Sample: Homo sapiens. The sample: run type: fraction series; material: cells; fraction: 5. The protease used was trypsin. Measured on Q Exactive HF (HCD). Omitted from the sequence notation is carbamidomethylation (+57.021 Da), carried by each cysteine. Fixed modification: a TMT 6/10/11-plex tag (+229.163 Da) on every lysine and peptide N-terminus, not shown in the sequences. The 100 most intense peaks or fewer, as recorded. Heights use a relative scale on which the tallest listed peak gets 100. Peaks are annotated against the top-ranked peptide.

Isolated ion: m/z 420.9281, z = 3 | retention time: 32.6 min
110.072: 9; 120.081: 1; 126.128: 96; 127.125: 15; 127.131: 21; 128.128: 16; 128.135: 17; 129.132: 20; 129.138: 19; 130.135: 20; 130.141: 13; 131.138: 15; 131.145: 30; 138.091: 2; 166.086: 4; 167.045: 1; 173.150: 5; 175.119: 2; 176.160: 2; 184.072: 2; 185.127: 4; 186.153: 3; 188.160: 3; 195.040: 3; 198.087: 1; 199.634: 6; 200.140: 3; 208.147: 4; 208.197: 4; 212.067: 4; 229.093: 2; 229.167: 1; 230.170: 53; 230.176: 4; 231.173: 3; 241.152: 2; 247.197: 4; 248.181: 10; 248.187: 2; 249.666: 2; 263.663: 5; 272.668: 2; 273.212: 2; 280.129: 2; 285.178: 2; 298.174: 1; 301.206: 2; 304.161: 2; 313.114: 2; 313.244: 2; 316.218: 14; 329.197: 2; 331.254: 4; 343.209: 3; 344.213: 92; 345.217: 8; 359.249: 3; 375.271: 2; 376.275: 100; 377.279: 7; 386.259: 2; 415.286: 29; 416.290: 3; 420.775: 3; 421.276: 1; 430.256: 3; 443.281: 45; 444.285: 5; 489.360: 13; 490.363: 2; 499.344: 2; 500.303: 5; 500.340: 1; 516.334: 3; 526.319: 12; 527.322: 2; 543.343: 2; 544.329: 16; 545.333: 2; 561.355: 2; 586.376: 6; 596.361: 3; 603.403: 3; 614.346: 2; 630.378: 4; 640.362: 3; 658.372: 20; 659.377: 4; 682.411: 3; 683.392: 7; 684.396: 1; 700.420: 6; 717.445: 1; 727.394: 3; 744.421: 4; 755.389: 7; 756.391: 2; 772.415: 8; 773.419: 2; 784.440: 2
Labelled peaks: y1 (376.275), y2 (489.360), y3 (603.403), y4 (717.445), b1 (344.213), b2 (443.281), b3 (544.329), b4 (658.372), b5 (772.415), y1-NH3 (359.249), y3-NH3 (586.376), y4-NH3 (700.420), b3-H2O (526.319), b4-H2O (640.362), b5-NH3 (755.389), a1 (316.218), a2 (415.286), a3 (516.334), a4 (630.378), a5 (744.421), int. NN (229.093), tag ion (230.170), reporter (126.128), reporter (127.125), reporter (127.131), reporter (128.128), reporter (128.135), reporter (129.132), reporter (129.138), reporter (130.135), reporter (130.141), reporter (131.138), reporter (131.145), tag ion isotope (231.173), b1 isotope (345.217), y1 isotope (377.279), a2 isotope (416.290), b2 isotope (444.285), y2 isotope (490.363), b3-H2O isotope (527.322), b3 isotope (545.333), b4 isotope (659.377), b5-NH3 isotope (756.391), b5 isotope (773.419)
Likeliest peptide: NVTNNLK (prob. 0.99)
PTMs: only the fixed ones; Formula: C49[13C]8H99N13[15N]2O16; Error: +1.7 ppm; Explained intensity: 82%; Backbone bonds with an ion: 6 of 6; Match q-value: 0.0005